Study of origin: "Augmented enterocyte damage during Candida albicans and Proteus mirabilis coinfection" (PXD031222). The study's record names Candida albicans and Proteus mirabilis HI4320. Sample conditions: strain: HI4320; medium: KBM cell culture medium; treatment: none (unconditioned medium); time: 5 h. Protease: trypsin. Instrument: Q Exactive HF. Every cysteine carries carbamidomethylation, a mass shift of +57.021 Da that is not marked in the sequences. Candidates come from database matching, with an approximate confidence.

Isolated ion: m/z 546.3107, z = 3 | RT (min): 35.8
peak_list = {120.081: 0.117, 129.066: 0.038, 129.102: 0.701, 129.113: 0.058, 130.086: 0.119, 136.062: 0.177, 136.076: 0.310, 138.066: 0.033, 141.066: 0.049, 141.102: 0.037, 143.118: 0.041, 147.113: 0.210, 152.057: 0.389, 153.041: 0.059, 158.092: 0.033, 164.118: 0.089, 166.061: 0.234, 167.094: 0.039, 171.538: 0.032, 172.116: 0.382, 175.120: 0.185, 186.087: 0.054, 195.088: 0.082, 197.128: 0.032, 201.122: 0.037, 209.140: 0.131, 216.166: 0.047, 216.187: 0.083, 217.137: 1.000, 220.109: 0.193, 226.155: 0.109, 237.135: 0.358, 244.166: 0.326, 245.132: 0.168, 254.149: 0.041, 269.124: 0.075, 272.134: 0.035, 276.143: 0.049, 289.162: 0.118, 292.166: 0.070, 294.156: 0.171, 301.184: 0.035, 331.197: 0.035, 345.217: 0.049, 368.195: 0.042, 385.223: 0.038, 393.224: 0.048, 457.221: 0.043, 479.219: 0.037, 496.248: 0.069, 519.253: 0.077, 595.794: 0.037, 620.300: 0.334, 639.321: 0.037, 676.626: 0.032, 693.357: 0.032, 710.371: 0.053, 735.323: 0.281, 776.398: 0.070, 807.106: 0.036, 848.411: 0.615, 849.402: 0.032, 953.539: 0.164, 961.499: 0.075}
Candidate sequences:
  VHGVYKPGNVQLTPK - 99%
Modifications: none | Cleavages seen: 7 of 14 | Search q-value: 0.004 | Protein match: Fructose-bisphosphate aldolase (fbaA, B4EUH9) | Position in protein: 226-240 | Protein's organism: Proteus mirabilis
Marked peaks: y1 147.11, y2 244.17, y3 345.22, y9 953.54, b2 237.14, b3 294.16, b4 393.22, y1-H2O 129.10, y1-NH3 130.09, y2-H2O 226.16, b3-H2O 276.14, a2 209.14, internal-PGN 269.12, internal-PGNV 368.20, internal-HGVY 457.22, internal-PGNVQ 496.25, imm Y 136.08